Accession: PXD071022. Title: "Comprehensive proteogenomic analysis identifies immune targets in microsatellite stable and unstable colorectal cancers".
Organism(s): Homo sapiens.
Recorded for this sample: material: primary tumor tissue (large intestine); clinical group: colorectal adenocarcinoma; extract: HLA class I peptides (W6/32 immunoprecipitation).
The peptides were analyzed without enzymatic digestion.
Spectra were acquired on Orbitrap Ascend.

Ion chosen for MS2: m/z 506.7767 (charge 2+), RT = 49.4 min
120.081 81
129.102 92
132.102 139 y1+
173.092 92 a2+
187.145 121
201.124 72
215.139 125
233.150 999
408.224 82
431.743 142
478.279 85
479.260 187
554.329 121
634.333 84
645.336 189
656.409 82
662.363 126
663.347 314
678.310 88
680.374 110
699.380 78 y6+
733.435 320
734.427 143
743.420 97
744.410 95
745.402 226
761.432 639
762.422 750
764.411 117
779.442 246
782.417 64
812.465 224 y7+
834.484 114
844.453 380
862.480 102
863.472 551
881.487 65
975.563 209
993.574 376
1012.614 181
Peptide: AELQRAPDL, highly likely, 90%
Modifications: none
Calculated mass: 1011.5349 Da
Precursor error: +3.9 ppm
Share of listed intensity explained: 6%
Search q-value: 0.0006
Organism: Homo sapiens
Observed mass: 1011.539 Da